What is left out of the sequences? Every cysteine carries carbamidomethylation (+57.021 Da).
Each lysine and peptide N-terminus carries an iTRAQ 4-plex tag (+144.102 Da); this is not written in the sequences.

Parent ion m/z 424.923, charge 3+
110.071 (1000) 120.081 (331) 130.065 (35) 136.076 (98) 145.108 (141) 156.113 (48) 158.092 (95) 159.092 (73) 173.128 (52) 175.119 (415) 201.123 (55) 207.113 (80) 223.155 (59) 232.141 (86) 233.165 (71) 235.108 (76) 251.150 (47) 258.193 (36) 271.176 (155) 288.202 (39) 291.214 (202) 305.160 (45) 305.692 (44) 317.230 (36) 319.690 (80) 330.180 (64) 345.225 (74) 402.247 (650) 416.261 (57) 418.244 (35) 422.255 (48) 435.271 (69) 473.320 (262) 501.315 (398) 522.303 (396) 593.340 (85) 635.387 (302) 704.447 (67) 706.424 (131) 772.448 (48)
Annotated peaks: y1 +R = 175.119, y2 +I = 288.202, y3 +F = 435.271, y4 +S = 522.303, y5 +L = 635.387, y6 +H = 772.448, b1 +S = 232.141, b2 +L = 345.225, b3 +G = 402.247, b4 +V = 501.315, b5 2+ +H = 319.690, y1-NH3 = 158.092, y2-NH3 = 271.176, y3-NH3 = 418.244, a2 = 317.230, a4 = 473.320, int LS-CO = 173.128, int LS = 201.123, int SF-CO = 207.113, int HL-CO = 223.155, int SF = 235.108, int HL = 251.150, immonium H = 110.071, immonium F = 120.081, whole tag = 145.108
Top hit: SLGVHLSFIR
How sure: 99%
Elemental formula: C56[13C]3H97N16[15N]O14
Intensity explained: 82%
Backbone bonds with an ion: 9 of 9
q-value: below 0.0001
Residues whose order the peaks leave open: none

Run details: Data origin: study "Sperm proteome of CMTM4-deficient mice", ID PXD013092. The origin of the sample is Mus musculus. Conditions of this sample: material: sperm; itraq mix: Cmtm4 knockout and wild type. The proteins underwent trypsin digestion. Instrument used: Q Exactive.